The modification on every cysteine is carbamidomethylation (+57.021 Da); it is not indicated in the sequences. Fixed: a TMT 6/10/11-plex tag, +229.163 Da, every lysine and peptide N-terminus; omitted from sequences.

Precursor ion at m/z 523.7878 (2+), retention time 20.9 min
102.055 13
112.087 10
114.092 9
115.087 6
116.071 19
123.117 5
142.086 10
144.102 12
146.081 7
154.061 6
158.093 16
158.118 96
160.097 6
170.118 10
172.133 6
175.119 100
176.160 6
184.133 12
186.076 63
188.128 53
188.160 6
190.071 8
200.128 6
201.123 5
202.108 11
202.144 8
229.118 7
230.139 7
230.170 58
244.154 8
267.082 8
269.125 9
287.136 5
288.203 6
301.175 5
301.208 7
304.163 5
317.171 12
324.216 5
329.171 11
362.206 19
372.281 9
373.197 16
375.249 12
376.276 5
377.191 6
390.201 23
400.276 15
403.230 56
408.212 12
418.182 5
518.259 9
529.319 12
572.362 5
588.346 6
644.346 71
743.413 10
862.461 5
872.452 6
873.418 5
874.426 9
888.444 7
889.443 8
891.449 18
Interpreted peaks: 175.119 (y1 +R) | 288.203 (y2 +I) | 403.230 (y3 +D) | 518.259 (y4 +D) | 301.208 (b1 +A) | 529.319 (b3 +LD) | 644.346 (b4 +D) | 872.452 (b6 +DI) | 158.093 (y1-NH3) | 112.087 (Imm-R-NH3) | 230.170 (cleaved tag)
Matches: {"ALDDDIR": 0.90}
Mods: only the fixed ones; Elemental formula: C41[13C]4H76N11[15N]O16; Calculated mass: 1045.5607 Da; Bonds covered: 5 of 6; Protein match: LIX1-like protein (Lix1l, Q8BQ89); Location: 267-273

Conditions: This sample is of Mus musculus origin. Sample details: strain: C57BL/6 background; material: tibialis anterior muscle; health: mixed: healthy and Duchenne muscular dystrophy models; time: 80 weeks of age; multiplexed genotypes: wild type, mdx, mdx52 (3 mice each); fraction: IEF fraction 24. Digestion was done with trypsin. Fragment spectra were generated by HCD and measured on Q Exactive.